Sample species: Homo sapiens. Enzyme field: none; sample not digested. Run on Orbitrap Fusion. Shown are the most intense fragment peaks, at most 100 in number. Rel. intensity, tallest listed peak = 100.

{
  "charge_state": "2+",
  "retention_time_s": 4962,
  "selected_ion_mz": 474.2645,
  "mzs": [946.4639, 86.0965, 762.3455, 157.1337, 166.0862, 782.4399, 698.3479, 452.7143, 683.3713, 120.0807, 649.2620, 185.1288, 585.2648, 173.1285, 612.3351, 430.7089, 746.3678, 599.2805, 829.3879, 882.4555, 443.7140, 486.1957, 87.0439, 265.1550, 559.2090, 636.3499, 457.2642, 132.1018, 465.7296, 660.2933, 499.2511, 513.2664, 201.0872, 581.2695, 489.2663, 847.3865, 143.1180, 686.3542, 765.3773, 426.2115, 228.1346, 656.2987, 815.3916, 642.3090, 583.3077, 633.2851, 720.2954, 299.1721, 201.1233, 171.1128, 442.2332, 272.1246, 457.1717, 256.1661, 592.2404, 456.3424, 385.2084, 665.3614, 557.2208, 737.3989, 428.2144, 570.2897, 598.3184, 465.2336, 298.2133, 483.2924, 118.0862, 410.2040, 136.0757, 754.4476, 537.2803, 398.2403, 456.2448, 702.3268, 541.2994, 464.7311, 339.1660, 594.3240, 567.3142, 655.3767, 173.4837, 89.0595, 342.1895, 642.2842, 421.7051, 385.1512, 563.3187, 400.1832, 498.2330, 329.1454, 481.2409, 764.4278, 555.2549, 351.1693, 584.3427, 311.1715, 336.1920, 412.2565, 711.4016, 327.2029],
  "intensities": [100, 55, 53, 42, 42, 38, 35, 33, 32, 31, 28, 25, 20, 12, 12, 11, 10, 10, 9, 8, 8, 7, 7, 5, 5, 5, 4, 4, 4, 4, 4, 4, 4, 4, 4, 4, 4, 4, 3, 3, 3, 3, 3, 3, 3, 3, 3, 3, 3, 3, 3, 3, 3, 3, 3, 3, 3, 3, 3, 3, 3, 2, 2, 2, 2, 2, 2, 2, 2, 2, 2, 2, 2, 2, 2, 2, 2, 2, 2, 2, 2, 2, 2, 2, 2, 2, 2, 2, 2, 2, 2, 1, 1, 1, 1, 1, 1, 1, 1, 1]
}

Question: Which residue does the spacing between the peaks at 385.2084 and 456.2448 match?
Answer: Subtraction gives 71.0364, which matches the residue mass of alanine (A) (71.0371).

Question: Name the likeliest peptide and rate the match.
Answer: ALAEAGVAVF
How sure: 0.99

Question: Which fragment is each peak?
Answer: immonium L/I at 86.0965, immonium F at 120.0807, a2 at 157.1337, y1 at 166.0862, b2 at 185.1288, internal AGV at 228.1346, b3 at 256.1661, y2 at 265.1550, internal AEA at 272.1246, internal AGVA at 299.1721, internal GVAV at 327.2029, internal AEAG at 329.1454, y3 at 336.1920, b4 at 385.2084, b5 at 456.2448, b6 at 513.2664, y6 at 563.3187, a7 at 584.3427, b7-H2O at 594.3240, b7 at 612.3351, a8 at 655.3767, b8-H2O at 665.3614, b8 at 683.3713, a9 at 754.4476, b9-H2O at 764.4278, b9 at 782.4399

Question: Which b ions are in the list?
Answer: b2, b3, b4, b5, b6, b7, b8 and b9.

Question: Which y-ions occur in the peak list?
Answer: y1, y2, y3 and y6.